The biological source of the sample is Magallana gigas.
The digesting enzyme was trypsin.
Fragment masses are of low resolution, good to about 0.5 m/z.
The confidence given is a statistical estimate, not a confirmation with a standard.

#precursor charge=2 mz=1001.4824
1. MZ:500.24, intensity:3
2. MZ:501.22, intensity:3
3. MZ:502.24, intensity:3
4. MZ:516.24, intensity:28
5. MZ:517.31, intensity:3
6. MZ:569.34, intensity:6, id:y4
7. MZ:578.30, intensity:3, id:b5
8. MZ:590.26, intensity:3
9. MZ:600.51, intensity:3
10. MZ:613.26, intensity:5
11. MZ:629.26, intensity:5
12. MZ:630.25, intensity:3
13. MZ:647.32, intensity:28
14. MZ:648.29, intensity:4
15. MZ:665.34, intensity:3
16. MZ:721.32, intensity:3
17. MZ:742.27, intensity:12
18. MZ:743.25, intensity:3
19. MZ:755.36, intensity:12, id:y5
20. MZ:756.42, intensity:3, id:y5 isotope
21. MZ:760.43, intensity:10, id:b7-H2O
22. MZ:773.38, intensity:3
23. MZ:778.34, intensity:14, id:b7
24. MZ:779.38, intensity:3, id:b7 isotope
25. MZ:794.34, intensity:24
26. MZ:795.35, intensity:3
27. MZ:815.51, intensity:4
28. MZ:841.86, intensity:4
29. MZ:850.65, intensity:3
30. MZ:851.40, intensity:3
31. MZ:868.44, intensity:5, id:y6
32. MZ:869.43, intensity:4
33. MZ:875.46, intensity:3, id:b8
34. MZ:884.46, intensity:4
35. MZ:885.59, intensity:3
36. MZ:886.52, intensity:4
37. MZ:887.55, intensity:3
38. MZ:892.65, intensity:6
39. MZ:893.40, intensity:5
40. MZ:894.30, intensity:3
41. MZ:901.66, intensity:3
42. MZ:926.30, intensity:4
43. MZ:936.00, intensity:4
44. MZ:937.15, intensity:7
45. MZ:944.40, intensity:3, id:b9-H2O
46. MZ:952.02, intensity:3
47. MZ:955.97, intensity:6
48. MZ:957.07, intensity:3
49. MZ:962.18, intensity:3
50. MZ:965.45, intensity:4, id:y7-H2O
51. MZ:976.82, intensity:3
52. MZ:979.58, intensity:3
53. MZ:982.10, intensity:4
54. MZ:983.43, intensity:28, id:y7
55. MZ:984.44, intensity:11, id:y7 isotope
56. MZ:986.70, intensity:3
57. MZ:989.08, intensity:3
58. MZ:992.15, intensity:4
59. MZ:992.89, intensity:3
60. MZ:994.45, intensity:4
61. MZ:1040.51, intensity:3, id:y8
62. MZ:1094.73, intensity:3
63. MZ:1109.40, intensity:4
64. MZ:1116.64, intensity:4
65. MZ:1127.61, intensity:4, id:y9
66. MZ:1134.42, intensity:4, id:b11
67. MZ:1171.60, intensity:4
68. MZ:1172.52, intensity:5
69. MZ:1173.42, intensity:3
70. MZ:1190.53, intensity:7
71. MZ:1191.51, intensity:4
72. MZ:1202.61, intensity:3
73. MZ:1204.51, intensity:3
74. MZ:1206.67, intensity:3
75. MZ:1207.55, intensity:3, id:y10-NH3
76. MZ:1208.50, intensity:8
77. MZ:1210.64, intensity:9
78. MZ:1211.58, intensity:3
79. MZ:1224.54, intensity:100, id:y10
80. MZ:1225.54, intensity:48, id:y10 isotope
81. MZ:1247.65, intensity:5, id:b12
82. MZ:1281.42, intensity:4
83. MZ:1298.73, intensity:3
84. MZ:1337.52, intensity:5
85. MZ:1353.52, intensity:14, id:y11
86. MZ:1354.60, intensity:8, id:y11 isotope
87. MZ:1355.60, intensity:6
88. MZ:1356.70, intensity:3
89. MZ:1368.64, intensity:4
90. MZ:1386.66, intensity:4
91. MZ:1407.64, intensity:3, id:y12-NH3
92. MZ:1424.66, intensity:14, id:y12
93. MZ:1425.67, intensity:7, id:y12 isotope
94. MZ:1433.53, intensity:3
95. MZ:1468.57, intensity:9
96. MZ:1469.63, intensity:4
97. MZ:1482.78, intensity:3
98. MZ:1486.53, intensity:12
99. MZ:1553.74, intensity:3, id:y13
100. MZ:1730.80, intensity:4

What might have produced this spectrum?
LSTFEAEPSGDIWFQFK (99%)

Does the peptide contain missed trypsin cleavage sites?
None present.